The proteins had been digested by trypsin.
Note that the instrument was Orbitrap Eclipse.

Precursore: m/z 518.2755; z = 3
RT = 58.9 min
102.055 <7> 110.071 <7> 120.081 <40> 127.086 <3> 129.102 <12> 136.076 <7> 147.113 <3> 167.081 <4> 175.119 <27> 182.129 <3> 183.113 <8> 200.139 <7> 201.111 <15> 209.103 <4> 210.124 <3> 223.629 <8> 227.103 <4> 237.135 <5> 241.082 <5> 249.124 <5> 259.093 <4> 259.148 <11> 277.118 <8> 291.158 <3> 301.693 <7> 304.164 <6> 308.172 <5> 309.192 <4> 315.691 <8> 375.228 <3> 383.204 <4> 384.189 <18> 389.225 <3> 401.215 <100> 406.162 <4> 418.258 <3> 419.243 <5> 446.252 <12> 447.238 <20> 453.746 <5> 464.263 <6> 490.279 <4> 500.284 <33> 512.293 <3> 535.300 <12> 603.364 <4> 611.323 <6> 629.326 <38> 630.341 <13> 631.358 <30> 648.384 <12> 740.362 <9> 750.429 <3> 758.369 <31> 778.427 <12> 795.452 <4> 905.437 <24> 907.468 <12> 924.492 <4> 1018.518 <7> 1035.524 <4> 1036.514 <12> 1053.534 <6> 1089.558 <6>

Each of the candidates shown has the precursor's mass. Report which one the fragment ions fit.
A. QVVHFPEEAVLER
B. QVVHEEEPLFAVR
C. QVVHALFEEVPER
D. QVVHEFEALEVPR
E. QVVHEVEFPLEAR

Best fit: C
b and y ions that find a matching peak: 5 for A, 3 for B, 16 for C, 6 for D and 3 for E.

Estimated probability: 99%
Fragment annotation:
102.055  immonium E
110.071  immonium H
120.081  immonium F
175.119  y1
200.139  a2
201.111  y3^2+
209.103  internal HA
210.124  b2-H2O
223.629  b4-H2O^2+
227.103  internal PE
237.135  internal VH
241.082  internal EE-H2O
249.124  internal FE-CO
259.093  internal EE
259.148  b5-H2O^2+
277.118  internal FE
304.164  y2
308.172  internal VHA
309.192  b3-H2O
315.691  b6-H2O^2+
383.204  y3-H2O
384.189  y3-NH3
389.225  b7-H2O^2+
401.215  y3
406.162  internal FEE
446.252  b4-H2O
447.238  b4-NH3
453.746  b8-H2O^2+
464.263  b4
500.284  y4
535.300  b5
629.326  y5
631.358  b6-NH3
648.384  b6
740.362  y6-H2O
758.369  y6
778.427  b7-NH3
795.452  b7
905.437  y7
907.468  b8-NH3
924.492  b8
1018.518  y8
1035.524  b9-H2O
1036.514  b9-NH3
1053.534  b9
1089.558  y9